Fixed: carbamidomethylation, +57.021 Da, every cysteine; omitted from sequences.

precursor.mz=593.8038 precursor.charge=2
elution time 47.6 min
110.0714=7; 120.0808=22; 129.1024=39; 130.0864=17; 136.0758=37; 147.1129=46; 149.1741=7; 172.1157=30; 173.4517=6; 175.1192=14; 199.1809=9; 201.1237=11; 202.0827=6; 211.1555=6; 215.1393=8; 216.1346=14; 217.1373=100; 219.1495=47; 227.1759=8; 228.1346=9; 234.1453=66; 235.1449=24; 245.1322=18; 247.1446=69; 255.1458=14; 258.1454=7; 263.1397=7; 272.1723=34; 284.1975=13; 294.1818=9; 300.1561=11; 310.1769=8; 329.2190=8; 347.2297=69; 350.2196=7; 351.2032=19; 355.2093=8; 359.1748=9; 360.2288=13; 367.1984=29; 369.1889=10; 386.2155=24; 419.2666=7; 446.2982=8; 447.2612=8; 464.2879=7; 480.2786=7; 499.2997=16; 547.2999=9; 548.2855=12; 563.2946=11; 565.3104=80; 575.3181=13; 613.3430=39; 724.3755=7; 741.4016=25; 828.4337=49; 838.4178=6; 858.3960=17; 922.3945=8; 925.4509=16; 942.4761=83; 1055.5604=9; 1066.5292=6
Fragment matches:
175.1192,y1 +R
272.1723,y2 +P
386.2155,y3 +N
499.2997,y4 +I
613.3430,y5 +N
741.4016,y6 +Q
828.4337,y7 +S
942.4761,y8 +N
1055.5604,y9 +L
245.1322,b2 +ML
359.1748,b3 +N
255.1458,y2-NH3
369.1889,y3-NH3
724.3755,y6-NH3
925.4509,y8-NH3
217.1373,a2
Best hit: MLNSQNINPR (prob. 99%)
Theoretical neutral mass: 1185.5924 Da; Error: +0.5 ppm; Share of listed intensity explained: 34%; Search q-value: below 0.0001; From protein: HipA domain protein (HMPREF0397_1250, D5RDG5); Protein positions: 84-93; Taxon: Fusobacterium nucleatum; Measured neutral mass: 1185.593 Da; Residues whose order the peaks leave open: none

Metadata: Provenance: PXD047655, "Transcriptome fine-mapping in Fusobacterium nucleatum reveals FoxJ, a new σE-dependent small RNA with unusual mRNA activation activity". Source species: Fusobacterium nucleatum subsp. nucleatum ATCC 23726. Conditions of this sample: strain: ATCC 23726; material: cells; genome: NZ_CP028109.1. Digestion protease: trypsin. Acquisition details: instrument Orbitrap Fusion, fragmentation HCD.